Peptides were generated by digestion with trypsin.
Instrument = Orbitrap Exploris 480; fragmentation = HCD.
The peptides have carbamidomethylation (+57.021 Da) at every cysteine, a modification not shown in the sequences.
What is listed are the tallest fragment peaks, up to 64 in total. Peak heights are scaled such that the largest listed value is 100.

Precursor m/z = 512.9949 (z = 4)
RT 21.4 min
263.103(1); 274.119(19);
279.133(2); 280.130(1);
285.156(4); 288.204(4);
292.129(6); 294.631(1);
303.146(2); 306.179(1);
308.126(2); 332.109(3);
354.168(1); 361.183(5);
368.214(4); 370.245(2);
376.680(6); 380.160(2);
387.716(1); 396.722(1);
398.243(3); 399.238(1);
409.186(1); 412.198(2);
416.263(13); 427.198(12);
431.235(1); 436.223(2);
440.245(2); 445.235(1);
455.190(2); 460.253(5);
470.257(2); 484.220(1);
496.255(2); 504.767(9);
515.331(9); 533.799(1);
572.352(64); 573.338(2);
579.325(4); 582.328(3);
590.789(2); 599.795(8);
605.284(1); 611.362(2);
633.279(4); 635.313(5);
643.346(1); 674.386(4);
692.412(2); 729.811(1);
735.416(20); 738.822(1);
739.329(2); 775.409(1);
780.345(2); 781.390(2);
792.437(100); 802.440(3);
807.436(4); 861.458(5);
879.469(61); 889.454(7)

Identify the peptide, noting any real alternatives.
1. GFSHGFFAGSDHQTLVEGR (99%)

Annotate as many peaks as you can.
b3-18 (274.119), b3 (292.129), y3 (361.183), y4 (460.253), y8(2+) (470.257), y5 (573.338), y11-18(2+) (590.789), y11(2+) (599.795), a6 (605.284), b6 (633.279), y12(2+) (635.313), y6 (674.386), b14-18(2+) (729.811), b14(2+) (738.822), b14(2+) 13C (739.329), b7 (780.345), y7 (802.440)
Further peaks fit a co-eluting peptide: FSGYGVQLR, charge 2, m/z 513.77; its peaks: y2 (288.204), y3 (416.263), b4 (455.190), y4 (515.331), y5 (572.352), y6 (735.416), y7 (792.437), y8 (879.469)